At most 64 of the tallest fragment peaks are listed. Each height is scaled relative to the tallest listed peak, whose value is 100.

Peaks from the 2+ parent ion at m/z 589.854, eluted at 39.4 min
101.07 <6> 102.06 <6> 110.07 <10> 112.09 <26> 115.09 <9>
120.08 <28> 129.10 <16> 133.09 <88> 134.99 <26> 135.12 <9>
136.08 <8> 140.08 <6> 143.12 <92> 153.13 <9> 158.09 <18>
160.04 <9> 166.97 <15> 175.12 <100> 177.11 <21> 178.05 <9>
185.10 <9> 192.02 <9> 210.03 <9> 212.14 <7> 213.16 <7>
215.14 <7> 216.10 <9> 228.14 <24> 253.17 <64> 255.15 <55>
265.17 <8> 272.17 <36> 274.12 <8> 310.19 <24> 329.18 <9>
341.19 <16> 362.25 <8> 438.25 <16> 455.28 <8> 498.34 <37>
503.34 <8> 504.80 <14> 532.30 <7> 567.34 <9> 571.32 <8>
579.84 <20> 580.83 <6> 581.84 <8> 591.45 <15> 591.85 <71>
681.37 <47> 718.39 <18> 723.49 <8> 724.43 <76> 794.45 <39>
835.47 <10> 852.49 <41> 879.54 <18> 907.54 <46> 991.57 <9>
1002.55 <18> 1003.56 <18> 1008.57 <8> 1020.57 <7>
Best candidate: (cam)-IRQPEILPR
Confidence in the match: probable
Modifications: carbamidomethylation on the N-terminus; Chemical formula: C52H91N17O14; Share of listed intensity explained: 53%; Bonds covered: 7 of 8; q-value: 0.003; Measured neutral mass: 1177.693 Da
Peaks accounted for: y1+ (175.12), y2+ (272.17), y4+ (498.34), y6+ (724.43), y7+ (852.49), y8++ (504.80), b3+ (455.28), b5+ (681.37), b5++ (341.19), b6+ (794.45), b7+ (907.54), y1-NH3+ (158.09), y2-NH3+ (255.15), y7-NH3+ (835.47), y8-NH3+ (991.57), b2-NH3+ (310.19), b3-NH3+ (438.25), a1+ (143.12), a7+ (879.54), imm(Q) (101.07), imm(E) (102.06), imm(R-NH3) (112.09)

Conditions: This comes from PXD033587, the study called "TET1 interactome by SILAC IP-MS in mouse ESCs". This sample is of Mus musculus origin. Recorded for this sample: material: embryonic stem cells; silac mix: Tet1 FLAG IP (light) vs empty vector IP (heavy). Enzymatic digestion was performed using trypsin. Acquired on LTQ Orbitrap Velos with HCD.